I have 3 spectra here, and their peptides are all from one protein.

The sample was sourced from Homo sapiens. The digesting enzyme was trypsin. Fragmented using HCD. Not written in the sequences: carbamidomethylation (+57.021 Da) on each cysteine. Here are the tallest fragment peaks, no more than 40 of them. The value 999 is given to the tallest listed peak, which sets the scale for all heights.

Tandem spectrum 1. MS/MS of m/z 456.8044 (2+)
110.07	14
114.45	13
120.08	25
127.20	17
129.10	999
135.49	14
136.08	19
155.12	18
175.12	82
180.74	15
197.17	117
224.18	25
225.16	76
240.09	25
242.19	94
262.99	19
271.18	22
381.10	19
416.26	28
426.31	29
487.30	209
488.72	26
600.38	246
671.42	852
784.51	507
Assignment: KLALAQLR
Confidence: very high, 99%
Peak assignments:
175.12 → y1
224.18 → b2-H2O
225.16 → b2-NH3
242.19 → b2
271.18 → y2-NH3
416.26 → y3
426.31 → b4
487.30 → y4
600.38 → y5
671.42 → y6
784.51 → y7

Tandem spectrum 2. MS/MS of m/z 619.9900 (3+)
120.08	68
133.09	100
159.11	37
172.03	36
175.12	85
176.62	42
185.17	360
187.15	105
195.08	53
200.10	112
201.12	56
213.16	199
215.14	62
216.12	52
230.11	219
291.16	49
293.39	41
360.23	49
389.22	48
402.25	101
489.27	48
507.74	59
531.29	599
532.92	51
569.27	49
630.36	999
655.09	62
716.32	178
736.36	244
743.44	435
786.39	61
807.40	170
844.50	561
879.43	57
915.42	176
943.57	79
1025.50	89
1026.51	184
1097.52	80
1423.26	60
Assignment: TQEDLEAQVTLVENLR
Confidence: very high, 99%
Peak assignments:
175.12 → y1
185.17 → LV-CO internal
187.15 → TL-CO internal
200.10 → AQ internal
201.12 → VT internal
213.16 → LV internal
215.14 → TL internal
230.11 → b2
402.25 → y3
531.29 → y4
569.27 → b5-H2O
630.36 → y5
716.32 → b6
743.44 → y6
844.50 → y7
915.42 → b8
943.57 → y8
1097.52 → b10-H2O

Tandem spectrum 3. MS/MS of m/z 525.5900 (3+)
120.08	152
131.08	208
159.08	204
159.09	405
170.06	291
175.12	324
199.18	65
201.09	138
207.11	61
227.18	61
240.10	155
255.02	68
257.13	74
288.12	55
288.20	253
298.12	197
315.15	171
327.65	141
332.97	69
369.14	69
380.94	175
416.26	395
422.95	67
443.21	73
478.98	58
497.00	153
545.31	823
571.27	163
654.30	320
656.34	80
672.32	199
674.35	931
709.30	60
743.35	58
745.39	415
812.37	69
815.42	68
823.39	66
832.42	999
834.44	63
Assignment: WQQQTASAEEQLR
Confidence: very high, 99%
Peak assignments:
131.08 → AS-CO internal
159.08 → AS internal
159.09 → imm(W)
175.12 → y1
201.09 → AE internal
257.13 → QQ internal
288.12 → SAE internal
288.20 → y2
298.12 → b2-NH3
315.15 → b2
416.26 → y3
443.21 → b3
545.31 → y4
571.27 → b4
654.30 → b5-H2O
656.34 → y5-H2O
672.32 → b5
674.35 → y5
743.35 → b6
745.39 → y6
812.37 → b7-H2O
832.42 → y7

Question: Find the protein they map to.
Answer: Coiled-coil alpha-helical rod protein 1 (CCHCR1, Q8TD31).

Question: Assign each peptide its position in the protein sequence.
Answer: TQEDLEAQVTLVENLR (235-250), WQQQTASAEEQLR (418-430), KLALAQLR (481-488).

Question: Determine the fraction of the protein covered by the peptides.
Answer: 37 of 782 residues, which is 5%.